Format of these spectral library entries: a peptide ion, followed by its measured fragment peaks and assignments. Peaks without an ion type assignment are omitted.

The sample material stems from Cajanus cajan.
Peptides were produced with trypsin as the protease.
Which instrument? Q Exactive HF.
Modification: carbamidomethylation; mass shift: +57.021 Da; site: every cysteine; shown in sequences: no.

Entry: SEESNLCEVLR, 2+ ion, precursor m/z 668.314
158.092	3	y1-NH3+
175.119	35	y1+
189.087	73	a2+
199.071	14	b2-H2O+
200.139	4	int(NL-CO)
202.082	3	int(SN)
217.082	71	b2+
228.134	3	int(NL)
271.176	3	y2-NH3+
288.203	20	y2+
290.080	9	int(CE)
313.113	11	int(ESN-H2O)
315.167	5	int(SNL)
328.114	16	b3-H2O+
331.126	2	int(ESN)
346.124	11	b3+
387.271	21	y3+
389.150	6	int(CEV)
415.145	4	b4-H2O+
498.302	3	y4-H2O+
502.232	3	int(LCEV)
516.314	29	y4+
530.172	3	b5-NH3+
659.314	4	precursor-H2O++
660.278	3	b6+
676.344	100	y5+
789.429	58	y6+
886.440	4	y7-NH3+
903.471	49	y7+
972.485	3	y8-H2O+
973.477	9	y8-NH3+
990.503	94	y8+
1101.537	16	y9-H2O+
1102.521	10	y9-NH3+
1119.547	79	y9+
ID confidence: confident

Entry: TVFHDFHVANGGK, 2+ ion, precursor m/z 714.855
130.086	11	y1-NH3+
147.113	14	y1+
173.129	100	a2+
186.124	5	y2-H2O+
201.124	41	b2+
204.134	16	y2+
237.134	5	int(HV)
253.093	26	int(HD)
257.140	21	int(FH-CO)
261.156	37	y3+
285.135	49	int(FH)
348.191	2	b3+
358.172	16	y4-NH3+
375.198	32	y4+
384.203	10	int(VFH)
400.162	59	int(FHD)
422.215	2	int(HVAN)
429.209	16	y5-NH3+
442.706	16	b7++
446.236	60	y5+
457.256	10	a4+
472.733	2	y9++
485.251	8	b4+
492.240	3	b8++
499.231	17	int(VFHD)
527.760	3	b9++
528.276	3	y6-NH3+
532.256	5	y10-H2O++
532.750	7	y10-NH3++
537.219	13	int(HDFH)
541.263	55	y10++
545.304	32	y6+
547.229	7	int(FHDF)
582.269	2	b5-H2O+
600.278	22	b5+
605.793	3	y11-H2O++
614.798	33	y11++
665.336	6	y7-NH3+
682.364	35	y7+
719.352	7	a6+
747.349	18	b6+
812.402	10	y8-NH3+
829.432	43	y8+
856.412	17	a7+
866.395	3	b7-H2O+
884.404	29	b7+
926.451	8	y9-H2O+
927.434	18	y9-NH3+
944.459	65	y9+
955.477	9	a8+
983.473	12	b8+
1054.520	4	b9+
1064.492	11	y10-NH3+
1081.518	36	y10+
1168.549	3	b10+
1211.558	7	y11-NH3+
1228.585	26	y11+
ID confidence: confident